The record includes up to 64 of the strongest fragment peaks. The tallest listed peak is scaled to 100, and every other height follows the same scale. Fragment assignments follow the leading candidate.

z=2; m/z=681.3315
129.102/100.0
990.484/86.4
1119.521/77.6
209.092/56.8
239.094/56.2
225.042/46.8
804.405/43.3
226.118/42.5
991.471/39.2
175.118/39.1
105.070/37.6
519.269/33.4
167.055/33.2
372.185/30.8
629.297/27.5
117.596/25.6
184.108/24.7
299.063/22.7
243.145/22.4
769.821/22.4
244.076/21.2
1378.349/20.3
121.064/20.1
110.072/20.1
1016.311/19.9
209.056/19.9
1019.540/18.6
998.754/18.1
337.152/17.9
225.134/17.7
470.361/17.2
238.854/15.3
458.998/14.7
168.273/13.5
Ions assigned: y8 (990.484) | y9 (1119.521) | y6 (804.405) | b2-NH3 (226.118) | y1 (175.118) | y4 (519.269) | b3 (372.185) | b2 (243.145) | b2-H2O (225.134)
Putative peptide: NKEGEWVVMNR, probability 99%
Calculated monoisotopic mass: 1360.6558 Da
Error: -5.4 ppm
Share of listed intensity explained: 35%
Cleavages seen: 5 of 10
Protein match: DNA-directed RNA polymerase subunit beta' (rpoC, A0A0K2G9J9)
Species: Nitrospira moscoviensis
Neutral mass: 1360.648 Da
Order taken from the database: N1-K2, G4-E5, W6-V7, V8-N10

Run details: The sample is from Nitrospira moscoviensis. Conditions of this sample: run type: fraction series; strain: M-1; genome: NZ_CP011801.1; material: cells; medium: NOB mineral salts medium with nitrite; setting: membrane bioreactor, steady state; extract: soluble protein fraction, high pH reversed-phase fractionated; fraction: high pH fraction 8. Proteins were subjected to digestion with trypsin. Instrument of acquisition: Q Exactive.